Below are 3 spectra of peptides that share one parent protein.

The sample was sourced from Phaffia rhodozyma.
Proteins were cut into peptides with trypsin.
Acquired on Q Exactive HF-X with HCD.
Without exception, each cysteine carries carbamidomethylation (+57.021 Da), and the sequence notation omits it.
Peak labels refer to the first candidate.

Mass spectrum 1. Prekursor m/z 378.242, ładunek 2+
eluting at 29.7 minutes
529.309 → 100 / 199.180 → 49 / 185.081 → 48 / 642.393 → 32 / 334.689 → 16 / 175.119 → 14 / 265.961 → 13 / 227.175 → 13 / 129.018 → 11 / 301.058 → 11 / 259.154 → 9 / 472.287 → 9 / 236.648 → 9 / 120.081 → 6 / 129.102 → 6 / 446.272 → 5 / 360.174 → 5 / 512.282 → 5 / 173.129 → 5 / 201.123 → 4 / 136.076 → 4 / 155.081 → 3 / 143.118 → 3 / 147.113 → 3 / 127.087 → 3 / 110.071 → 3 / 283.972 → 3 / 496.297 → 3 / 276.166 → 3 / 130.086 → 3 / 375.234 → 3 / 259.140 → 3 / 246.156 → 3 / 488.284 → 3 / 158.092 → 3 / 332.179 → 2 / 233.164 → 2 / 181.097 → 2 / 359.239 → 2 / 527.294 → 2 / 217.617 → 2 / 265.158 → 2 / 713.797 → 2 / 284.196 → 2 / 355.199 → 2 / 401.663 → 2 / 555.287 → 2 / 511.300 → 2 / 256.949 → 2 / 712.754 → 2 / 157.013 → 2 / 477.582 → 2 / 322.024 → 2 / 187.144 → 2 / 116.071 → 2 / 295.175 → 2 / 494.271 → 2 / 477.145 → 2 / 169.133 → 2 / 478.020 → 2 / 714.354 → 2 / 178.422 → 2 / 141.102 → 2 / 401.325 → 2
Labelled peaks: y5 (529.309); a2 (199.180); y6 (642.393); y1 (175.119); b2 (227.175); y4 (472.287); y4 2+ (236.648); y5-NH3 (512.282); int. VT-CO (173.129); int. VT (201.123); int. GP (155.081); int. GP-CO (127.087); y2 (276.166); y3 (375.234); y2-NH3 (259.140); y1-NH3 (158.092); y5 2+ (265.158); b3 (284.196); int. GPVT (355.199); y5-H2O (511.300)
First choice: ILGPVTR
ID confidence: near certain

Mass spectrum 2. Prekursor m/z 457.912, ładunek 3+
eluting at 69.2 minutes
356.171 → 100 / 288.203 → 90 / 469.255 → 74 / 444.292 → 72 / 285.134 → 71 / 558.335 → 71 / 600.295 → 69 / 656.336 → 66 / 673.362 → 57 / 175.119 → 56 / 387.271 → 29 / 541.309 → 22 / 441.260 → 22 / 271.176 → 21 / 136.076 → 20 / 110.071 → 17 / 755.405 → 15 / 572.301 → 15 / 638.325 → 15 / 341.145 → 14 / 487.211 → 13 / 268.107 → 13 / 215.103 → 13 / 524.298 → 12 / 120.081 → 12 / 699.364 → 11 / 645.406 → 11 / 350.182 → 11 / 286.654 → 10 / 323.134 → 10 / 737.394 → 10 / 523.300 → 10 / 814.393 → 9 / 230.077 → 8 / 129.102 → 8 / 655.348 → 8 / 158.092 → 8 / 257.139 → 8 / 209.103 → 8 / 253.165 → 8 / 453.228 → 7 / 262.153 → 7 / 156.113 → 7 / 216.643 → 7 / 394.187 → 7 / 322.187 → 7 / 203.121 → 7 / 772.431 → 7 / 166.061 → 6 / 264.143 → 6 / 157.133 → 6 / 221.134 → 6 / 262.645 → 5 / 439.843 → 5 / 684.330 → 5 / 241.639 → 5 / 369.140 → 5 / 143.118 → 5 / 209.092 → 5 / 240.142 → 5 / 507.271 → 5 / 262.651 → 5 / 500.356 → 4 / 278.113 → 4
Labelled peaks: b3 (356.171); y2 (288.203); b4 (469.255); y4 (444.292); b2 (285.134); y5 (558.335); b5 (600.295); y6-NH3 (656.336); y6 (673.362); y1 (175.119); y3 (387.271); y5-NH3 (541.309); a4 (441.260); y2-NH3 (271.176); Imm-H (110.071); y7-NH3 (755.405); a5 (572.301); int. VD (215.103); Imm-F (120.081); b6 (699.364); b6 2+ (350.182); b7 (814.393); int. DN (230.077); y6-H2O (655.348); y1-NH3 (158.092); a2 (257.139); int. HA (209.103); int. HAIM (453.228); int. HAI (322.187); y7 (772.431)
First choice: FHAIMVDNGVLR
ID confidence: near certain

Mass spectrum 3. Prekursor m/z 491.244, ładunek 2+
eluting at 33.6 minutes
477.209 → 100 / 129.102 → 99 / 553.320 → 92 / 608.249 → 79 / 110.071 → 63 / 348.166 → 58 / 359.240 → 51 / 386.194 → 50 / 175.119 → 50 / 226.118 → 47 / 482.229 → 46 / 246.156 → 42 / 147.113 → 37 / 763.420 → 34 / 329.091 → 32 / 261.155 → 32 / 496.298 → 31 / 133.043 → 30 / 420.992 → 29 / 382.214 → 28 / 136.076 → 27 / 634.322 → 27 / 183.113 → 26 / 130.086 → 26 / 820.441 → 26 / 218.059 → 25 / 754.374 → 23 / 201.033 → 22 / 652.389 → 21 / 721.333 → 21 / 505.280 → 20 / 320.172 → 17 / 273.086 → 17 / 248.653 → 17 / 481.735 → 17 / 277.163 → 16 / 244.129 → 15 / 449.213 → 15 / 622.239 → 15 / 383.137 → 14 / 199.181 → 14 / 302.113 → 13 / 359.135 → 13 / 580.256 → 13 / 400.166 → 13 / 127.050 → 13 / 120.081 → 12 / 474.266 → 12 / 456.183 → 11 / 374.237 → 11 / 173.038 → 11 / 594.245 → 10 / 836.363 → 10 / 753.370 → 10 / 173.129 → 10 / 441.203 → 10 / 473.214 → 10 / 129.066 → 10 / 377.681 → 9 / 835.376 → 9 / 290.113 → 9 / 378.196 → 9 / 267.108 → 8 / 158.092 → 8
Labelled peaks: b4 (477.209); y1-H2O (129.102); b5 (608.249); Imm-H (110.071); b3 (348.166); y6 2+ (386.194); y1 (147.113); y2 (261.155); y5 (634.322); a2 (183.113); y1-NH3 (130.086); b6 (721.333); y4 (505.280); a3 (320.172); y2-NH3 (244.129); a4 (449.213); a5 (580.256); y3 (374.237); y6-H2O (753.370); y6-NH3 2+ (377.681); b7 (835.376)
First choice: (pyro)-QVHEMLNK
ID confidence: near certain

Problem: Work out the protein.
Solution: GMP synthase [glutamine-hydrolyzing] (A0A0F7SW37).

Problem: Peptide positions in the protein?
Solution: FHAIMVDNGVLR (261-272), QVHEMLNK (278-285), ILGPVTR (430-436).

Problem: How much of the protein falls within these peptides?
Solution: Covered: 27 of 543 residues = 5%.